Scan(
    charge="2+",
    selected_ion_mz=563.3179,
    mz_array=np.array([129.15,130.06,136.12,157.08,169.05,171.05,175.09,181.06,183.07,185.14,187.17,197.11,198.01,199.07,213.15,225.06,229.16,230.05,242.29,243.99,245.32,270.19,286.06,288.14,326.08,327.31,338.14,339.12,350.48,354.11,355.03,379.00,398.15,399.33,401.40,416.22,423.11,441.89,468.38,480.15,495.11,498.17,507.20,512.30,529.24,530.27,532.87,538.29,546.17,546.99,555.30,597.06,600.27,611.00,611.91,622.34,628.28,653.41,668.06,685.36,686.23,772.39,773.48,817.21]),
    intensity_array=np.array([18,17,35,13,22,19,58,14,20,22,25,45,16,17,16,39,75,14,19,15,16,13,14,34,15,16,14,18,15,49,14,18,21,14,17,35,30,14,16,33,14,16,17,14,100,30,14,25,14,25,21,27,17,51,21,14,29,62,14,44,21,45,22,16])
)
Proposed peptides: {"(-17.03)-QLESGVLQIR": 0.99}
Molecular formula: C49H84N14O16
Calculated mass: 1124.6190 Da
Explained intensity: 44%
Species: Rattus norvegicus
Measured neutral mass: 1124.621 Da
Order not fixed by the main ion series: Q1-L2
Fragment matches:
- 157.08: y1-H2O
- 175.09: y1
- 197.11: a2
- 225.06: b2
- 288.14: y2
- 326.08: a3
- 354.11: b3
- 355.03: b3+i
- 398.15: y3-H2O
- 416.22: y3
- 423.11: b4-H2O
- 480.15: b5-H2O
- 498.17: b5
- 512.30: y4-NH3
- 529.24: y4
- 530.27: y4+i
- 628.28: y5
- 685.36: y6
- 686.23: y6+i
- 772.39: y7
- 773.48: y7+i

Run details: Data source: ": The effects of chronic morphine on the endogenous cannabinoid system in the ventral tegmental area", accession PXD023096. The sample was obtained from Rattus norvegicus. The sample: strain: Sprague Dawley; material: ventral tegmental area tissue; extract: RIPA lysate, SDS-PAGE in-gel trypsin digest. Acquired on Orbitrap Fusion Lumos. Fragment tolerance: 0.5 m/z.